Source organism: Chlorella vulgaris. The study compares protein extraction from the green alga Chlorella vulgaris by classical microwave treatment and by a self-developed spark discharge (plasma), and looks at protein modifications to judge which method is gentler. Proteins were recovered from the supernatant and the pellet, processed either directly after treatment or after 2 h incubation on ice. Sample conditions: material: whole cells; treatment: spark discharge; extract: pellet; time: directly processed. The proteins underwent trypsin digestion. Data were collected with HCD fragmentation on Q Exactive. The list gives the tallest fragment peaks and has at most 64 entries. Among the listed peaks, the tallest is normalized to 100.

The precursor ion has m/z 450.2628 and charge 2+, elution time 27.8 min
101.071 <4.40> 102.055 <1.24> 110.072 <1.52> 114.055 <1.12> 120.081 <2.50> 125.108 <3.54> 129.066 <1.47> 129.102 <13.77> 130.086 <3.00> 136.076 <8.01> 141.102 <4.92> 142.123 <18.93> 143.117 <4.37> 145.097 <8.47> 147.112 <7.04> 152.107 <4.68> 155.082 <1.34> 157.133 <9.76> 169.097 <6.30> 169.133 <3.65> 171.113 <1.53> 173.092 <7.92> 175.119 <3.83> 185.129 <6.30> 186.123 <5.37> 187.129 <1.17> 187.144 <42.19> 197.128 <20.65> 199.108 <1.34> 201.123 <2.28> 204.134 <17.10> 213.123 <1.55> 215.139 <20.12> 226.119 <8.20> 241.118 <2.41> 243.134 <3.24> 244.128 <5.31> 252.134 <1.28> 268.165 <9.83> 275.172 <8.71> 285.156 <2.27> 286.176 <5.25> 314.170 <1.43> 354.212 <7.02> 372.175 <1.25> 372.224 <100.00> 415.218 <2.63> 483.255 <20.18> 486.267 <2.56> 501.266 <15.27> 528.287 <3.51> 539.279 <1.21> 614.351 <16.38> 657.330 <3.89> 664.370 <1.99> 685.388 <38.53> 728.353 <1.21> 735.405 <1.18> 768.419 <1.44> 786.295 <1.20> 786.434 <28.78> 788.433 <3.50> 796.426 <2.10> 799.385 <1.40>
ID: ITAIEPAGK
How sure: 99%
Chemical formula: C40H70N10O13
Mass error: -1.5 ppm
Measured neutral mass: 898.511 Da
Stretches of unproven order: none
Ion assignments:
101.071	int(AG-CO)
102.055	immonium E
129.066	int(AG)
129.102	y1-H2O
130.086	y1-NH3
141.102	int(PA-CO)
145.097	int(TA-CO)
147.112	y1
155.082	int(TA-H2O)
157.133	int(AI-CO)
169.097	int(PA)
173.092	int(TA)
185.129	int(AI)
186.123	y2-H2O
187.144	a2
197.128	b2-H2O
204.134	y2
215.139	b2
226.119	int(PAG)
243.134	int(IE)
268.165	b3-H2O
275.172	y3
286.176	b3
314.170	int(AIE)
354.212	y4-H2O
372.224	y4
415.218	int(TAIE)
483.255	y5-H2O
501.266	y5
614.351	y6
685.388	y7
735.405	b8-H2O
768.419	y8-H2O
786.434	y8